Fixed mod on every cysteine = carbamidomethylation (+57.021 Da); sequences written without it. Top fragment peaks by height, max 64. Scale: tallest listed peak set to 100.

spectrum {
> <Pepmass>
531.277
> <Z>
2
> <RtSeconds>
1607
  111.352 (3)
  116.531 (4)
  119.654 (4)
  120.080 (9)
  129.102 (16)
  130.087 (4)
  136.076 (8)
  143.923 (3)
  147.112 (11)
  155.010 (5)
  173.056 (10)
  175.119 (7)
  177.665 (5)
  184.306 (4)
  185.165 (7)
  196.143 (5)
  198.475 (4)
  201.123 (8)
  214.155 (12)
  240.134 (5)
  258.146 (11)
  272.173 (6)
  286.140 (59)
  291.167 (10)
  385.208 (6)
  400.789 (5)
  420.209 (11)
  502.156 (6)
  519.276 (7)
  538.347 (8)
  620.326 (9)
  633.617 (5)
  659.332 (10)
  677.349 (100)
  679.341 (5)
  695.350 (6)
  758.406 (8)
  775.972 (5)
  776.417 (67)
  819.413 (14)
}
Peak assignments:
- 147.112: y_1+
- 291.167: y_3+
- 420.209: y_4+
- 519.276: y_5+
- 620.326: y_6+
- 677.349: y_7+
- 776.417: y_8+
- 173.056: b_2+
- 286.140: b_3+
- 385.208: b_4+
- 129.102: y_1-H2O+
- 130.087: y_1-NH3+
- 659.332: y_7-H2O+
- 758.406: y_8-H2O+
- 258.146: a_3+
- 201.123: internal TV
What it could be:
1) DGLVGTVEGSK, 0.99
PTMs: none
Elemental formula: C44H76N12O18
Monoisotopic mass: 1060.5401 Da
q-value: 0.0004
From protein: Protein MANNAN SYNTHESIS-RELATED 1 (MSR1, Q9LU40)
Stretches of unproven order: D1-G2, G9-S10

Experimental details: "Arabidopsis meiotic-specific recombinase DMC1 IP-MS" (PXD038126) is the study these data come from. Material from Arabidopsis thaliana was analysed. Proteolysis was carried out with trypsin. Acquisition details: instrument Orbitrap Fusion Lumos, fragmentation HCD.